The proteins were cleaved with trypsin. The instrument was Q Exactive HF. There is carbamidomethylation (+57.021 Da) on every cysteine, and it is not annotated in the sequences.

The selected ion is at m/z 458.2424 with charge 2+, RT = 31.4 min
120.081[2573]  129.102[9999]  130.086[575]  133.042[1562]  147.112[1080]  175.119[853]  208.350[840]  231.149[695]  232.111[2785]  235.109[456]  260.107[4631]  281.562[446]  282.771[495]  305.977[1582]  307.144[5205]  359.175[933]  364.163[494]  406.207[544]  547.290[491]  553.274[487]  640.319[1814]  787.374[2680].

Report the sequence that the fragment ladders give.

Since the precursor at m/z 458.2424 has charge 2+, its neutral mass is 914.470 Da.

y-ion series, C-terminus onward, starting at 19.018 (water plus a proton):
y1 147.112: +128.094 = K
y2 307.144: +160.032 = C(+57.02)
y3 406.207: +99.063 = V
y4 553.274: +147.067 = F
y5 640.319: +87.045 = S
y6 787.374: +147.055 = F
Remainder from the last y ion to MH+: 128.10 = K

Matched to KFSFVCK, 914.468 Da calc.

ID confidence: 99%
Assignments: 120.081 [immonium F]; 129.102 [y1-H2O]; 130.086 [y1-NH3]; 133.042 [immonium C(cam)]; 147.112 [y1]; 307.144 [y2]; 406.207 [y3]; 553.274 [y4]; 640.319 [y5]; 787.374 [y6]